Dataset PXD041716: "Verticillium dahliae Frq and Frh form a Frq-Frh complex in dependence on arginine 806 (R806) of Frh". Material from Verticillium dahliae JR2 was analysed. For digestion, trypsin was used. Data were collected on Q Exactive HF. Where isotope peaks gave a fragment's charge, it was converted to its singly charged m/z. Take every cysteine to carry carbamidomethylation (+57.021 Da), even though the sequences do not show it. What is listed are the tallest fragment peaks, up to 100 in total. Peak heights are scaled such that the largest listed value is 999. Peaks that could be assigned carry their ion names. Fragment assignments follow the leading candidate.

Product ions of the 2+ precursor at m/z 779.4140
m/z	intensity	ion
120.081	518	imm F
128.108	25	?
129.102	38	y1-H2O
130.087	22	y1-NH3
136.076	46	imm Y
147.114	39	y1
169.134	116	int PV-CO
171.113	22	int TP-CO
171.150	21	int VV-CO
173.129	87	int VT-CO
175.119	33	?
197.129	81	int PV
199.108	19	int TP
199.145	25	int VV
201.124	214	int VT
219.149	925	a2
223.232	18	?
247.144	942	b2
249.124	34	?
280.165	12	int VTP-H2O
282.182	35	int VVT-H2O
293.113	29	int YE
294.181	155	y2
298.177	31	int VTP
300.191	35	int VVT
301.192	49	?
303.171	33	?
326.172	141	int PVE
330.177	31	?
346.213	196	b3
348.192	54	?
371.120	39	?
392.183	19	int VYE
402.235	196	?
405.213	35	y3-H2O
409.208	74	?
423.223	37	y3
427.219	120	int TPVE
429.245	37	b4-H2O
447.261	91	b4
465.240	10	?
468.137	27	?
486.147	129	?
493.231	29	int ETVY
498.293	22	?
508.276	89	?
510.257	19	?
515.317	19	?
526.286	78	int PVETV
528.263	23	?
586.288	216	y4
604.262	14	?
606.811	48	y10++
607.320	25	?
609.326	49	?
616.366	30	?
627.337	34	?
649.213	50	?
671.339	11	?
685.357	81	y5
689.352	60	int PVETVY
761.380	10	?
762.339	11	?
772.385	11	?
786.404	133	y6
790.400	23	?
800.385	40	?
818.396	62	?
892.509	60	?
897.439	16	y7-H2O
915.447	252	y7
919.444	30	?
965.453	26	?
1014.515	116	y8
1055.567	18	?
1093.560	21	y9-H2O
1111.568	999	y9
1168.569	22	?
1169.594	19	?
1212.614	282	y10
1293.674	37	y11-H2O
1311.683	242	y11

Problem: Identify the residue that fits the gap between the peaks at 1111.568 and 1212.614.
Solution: The difference is 101.046, which corresponds to threonine (T), residue mass 101.048.

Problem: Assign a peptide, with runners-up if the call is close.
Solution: FVVTPVETVYEFK (99%)

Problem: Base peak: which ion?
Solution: m/z 1111.568: y9, the last 9 residues (PVETVYEFK), charge 1+.

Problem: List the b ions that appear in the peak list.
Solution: b2, b3 and b4.

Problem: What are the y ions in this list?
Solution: y1, y2, y3, y4, y5, y6, y7, y8, y9, y10 and y11.